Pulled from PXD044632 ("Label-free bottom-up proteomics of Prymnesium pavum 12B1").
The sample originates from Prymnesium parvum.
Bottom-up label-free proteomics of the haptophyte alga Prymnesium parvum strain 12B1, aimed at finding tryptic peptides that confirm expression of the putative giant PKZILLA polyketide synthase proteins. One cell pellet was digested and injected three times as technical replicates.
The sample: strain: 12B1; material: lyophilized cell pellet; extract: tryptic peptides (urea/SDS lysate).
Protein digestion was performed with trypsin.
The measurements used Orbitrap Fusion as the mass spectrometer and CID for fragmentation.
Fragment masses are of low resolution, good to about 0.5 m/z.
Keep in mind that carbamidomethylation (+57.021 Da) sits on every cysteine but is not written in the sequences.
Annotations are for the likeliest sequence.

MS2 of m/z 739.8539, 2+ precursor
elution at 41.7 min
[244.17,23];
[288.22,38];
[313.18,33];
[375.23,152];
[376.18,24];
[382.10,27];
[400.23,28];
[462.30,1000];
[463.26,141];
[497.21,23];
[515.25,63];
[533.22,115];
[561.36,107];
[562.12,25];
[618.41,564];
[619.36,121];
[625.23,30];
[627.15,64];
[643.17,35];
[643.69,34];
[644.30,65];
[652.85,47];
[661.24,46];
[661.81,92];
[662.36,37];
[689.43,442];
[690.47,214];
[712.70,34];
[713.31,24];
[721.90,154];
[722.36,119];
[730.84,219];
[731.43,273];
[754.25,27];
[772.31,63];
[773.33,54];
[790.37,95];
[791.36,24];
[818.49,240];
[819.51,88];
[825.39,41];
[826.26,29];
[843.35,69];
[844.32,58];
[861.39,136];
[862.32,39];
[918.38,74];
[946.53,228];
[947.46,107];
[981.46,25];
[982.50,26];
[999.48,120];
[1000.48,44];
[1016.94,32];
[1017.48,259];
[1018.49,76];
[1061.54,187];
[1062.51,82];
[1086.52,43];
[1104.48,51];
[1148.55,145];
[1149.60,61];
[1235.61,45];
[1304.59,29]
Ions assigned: 244.17 -> b3; 288.22 -> y2; 313.18 -> b4-H2O; 375.23 -> y3; 376.18 -> y3 isotope; 400.23 -> b5-H2O; 462.30 -> y4; 463.26 -> y4 isotope; 515.25 -> b6-H2O; 533.22 -> b6; 561.36 -> y5; 618.41 -> y6; 619.36 -> y6 isotope; 644.30 -> b7-NH3; 661.24 -> b7; 661.81 -> y13++; 689.43 -> y7; 730.84 -> parent-H2O++; 772.31 -> b8-H2O; 790.37 -> b8; 791.36 -> b8 isotope; 818.49 -> y8; 819.51 -> y8 isotope; 843.35 -> b9-H2O; 861.39 -> b9; 862.32 -> b9 isotope; 918.38 -> b10; 946.53 -> y9; 947.46 -> y9 isotope; 999.48 -> b11-H2O; 1017.48 -> b11; 1018.49 -> b11 isotope; 1061.54 -> y10; 1062.51 -> y10 isotope; 1086.52 -> b12-H2O; 1104.48 -> b12; 1148.55 -> y11; 1149.60 -> y11 isotope; 1235.61 -> y12; 1304.59 -> b14
What it could be:
1. VGSSSDQEAGVSSLR, probability 0.99
Molecular formula: C58H99N19O26 | Mass error: -5.1 ppm | Bond coverage: 13 of 14 | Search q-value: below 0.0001 | Species: Prymnesium parvum | Order taken from the database: V1-G2